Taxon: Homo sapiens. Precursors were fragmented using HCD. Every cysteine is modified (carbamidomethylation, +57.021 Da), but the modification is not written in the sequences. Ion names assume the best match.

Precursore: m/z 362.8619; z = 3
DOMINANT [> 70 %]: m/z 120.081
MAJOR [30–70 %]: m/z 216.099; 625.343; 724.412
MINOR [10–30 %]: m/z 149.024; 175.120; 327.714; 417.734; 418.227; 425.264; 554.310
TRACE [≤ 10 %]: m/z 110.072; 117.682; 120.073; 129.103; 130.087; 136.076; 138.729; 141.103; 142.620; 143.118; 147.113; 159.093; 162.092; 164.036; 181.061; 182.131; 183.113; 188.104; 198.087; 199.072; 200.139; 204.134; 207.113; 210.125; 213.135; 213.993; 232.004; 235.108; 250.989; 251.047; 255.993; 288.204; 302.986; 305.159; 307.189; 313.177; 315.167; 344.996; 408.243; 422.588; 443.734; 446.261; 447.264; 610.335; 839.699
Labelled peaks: 175.120 is y1; 288.204 is y2; 425.264 is y3; 213.135 is y3^2+; 554.310 is y4; 625.343 is y5; 313.177 is y5^2+; 724.412 is y6; 235.108 is b2; 408.243 is y3-NH3; 417.734 is y7-H2O^2+; 418.227 is y7-NH3^2+; 207.113 is a2; 188.104 is int. SQ-CO; 198.087 is int. SQ-H2O; 216.099 is int. SQ; 315.167 is int. SQV; 110.072 is Imm-H; 120.081 is Imm-F
Possible peptides:
- FSQVAEHIR, 99%
Formula: C48H75N15O14
Monoisotopic mass: 1085.5618 Da
Precursor error: +1.9 ppm
Backbone bonds with an ion: 7 of 8
Protein match: 5-phosphohydroxy-L-lysine phospho-lyase (PHYKPL, Q8IUZ5)
Location: 229-237
Protein's organism: Homo sapiens
Neutral mass: 1085.564 Da
Order taken from the database: F1-S2